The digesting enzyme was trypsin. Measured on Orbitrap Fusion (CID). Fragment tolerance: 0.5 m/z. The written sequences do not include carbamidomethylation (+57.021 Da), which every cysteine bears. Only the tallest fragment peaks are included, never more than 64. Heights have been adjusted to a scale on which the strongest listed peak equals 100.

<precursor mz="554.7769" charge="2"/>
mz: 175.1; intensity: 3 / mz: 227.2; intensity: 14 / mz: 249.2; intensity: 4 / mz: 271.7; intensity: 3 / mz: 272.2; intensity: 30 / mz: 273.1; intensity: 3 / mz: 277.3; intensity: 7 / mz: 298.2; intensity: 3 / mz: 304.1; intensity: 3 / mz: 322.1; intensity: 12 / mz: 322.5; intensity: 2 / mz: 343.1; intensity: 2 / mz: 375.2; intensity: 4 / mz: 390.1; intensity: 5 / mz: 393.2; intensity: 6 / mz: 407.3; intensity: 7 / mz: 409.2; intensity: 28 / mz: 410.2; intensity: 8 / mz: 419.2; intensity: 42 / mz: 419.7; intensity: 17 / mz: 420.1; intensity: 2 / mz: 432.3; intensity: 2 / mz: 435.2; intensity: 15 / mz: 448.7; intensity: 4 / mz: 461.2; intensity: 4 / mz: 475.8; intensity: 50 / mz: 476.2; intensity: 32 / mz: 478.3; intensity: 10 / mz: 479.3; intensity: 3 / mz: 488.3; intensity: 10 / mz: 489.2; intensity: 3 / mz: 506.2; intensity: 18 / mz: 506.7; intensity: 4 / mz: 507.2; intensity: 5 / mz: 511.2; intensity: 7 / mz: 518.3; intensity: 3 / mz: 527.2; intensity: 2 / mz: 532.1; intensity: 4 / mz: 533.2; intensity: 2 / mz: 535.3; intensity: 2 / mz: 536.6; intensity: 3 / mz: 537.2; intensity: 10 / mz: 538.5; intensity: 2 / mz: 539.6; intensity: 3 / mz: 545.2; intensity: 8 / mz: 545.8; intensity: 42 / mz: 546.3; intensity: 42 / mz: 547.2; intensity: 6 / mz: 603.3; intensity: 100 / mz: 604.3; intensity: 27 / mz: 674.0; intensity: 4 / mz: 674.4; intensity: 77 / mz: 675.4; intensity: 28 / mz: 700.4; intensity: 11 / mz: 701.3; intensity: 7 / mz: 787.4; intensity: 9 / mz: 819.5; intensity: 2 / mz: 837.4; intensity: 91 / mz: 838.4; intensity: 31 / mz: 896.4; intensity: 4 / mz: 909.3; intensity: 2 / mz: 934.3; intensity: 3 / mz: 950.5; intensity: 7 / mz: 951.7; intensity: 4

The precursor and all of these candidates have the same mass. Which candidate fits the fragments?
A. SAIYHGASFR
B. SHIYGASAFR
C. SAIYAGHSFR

Answer: C, SAIYAGHSFR. Matched b and y ions per candidate: 15 for A, 6 for B and 17 for C.

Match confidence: 99%
Marked peaks: 175.1 -> y1; 272.2 -> b3; 304.1 -> y2-H2O; 322.1 -> y2; 407.3 -> a4; 409.2 -> y3; 410.2 -> y3 M+1; 419.2 -> y7^2; 435.2 -> b4; 475.8 -> y8^2; 478.3 -> a5; 488.3 -> b5-H2O; 489.2 -> b5-H2O M+1; 506.2 -> b5; 511.2 -> y9^2; 545.2 -> b6-H2O; 545.8 -> prec-H2O^2; 603.3 -> y5; 604.3 -> y5 M+1; 674.4 -> y6; 675.4 -> y6 M+1; 700.4 -> b7; 701.3 -> b7 M+1; 787.4 -> b8; 837.4 -> y7; 838.4 -> y7 M+1; 950.5 -> y8; 951.7 -> y8 M+1